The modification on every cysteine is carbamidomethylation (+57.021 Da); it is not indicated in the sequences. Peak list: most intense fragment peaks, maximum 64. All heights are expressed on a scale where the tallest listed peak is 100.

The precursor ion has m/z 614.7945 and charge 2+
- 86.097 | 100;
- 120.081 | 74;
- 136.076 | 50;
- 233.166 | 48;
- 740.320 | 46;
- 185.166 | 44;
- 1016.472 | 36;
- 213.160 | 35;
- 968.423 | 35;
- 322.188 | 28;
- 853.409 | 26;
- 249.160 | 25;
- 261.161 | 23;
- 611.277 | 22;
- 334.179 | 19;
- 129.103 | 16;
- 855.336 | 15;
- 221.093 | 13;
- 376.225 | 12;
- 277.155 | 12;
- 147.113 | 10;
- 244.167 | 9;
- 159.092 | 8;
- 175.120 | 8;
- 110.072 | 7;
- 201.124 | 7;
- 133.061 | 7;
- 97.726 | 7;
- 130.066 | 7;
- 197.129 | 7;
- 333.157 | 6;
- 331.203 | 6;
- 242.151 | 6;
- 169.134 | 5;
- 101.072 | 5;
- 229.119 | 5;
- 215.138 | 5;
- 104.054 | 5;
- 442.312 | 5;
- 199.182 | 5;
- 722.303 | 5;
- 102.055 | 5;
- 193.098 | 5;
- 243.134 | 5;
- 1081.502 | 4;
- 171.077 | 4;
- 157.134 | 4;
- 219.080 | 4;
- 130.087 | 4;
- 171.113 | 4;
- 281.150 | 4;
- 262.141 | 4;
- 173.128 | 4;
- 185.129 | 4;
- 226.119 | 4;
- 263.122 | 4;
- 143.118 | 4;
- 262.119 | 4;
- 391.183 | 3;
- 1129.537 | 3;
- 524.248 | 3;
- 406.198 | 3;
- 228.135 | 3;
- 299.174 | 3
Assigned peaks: 86.10 [Imm-L/I] | 102.06 [Imm-E] | 120.08 [Imm-F] | 129.10 [y1-H2O] | 130.09 [y1-NH3] | 136.08 [Imm-Y] | 147.11 [y1] | 193.10 [int. GY-CO] | 201.12 [int. LD-CO] | 221.09 [int. GY] | 229.12 [int. LD] | 233.17 [a2] | 261.16 [b2] | 262.14 [y2] | 391.18 [y3] | 722.30 [y6-H2O] | 740.32 [y6] | 855.34 [y7] | 968.42 [y8] | 1081.50 [y9]
Leading candidate: FLLDEGYEDK
Match confidence: 99%
Molecular formula: C56H81N11O20
Monoisotopic mass: 1227.5659 Da
Share of listed intensity explained: 52%
Order not fixed by the main ion series: E5-Y7

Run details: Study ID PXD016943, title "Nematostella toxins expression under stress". Material from Nematostella vectensis was analysed. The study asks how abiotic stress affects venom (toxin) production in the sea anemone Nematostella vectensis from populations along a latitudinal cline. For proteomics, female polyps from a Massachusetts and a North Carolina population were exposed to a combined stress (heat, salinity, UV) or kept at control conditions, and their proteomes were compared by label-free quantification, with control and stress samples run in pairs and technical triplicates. Recorded for this sample: material: whole polyps (3 females pooled); strain: North Carolina population; treatment: control (20 °C, normal conditions). Protease: trypsin. For these measurements the instrument was Q Exactive and fragmentation was done by HCD.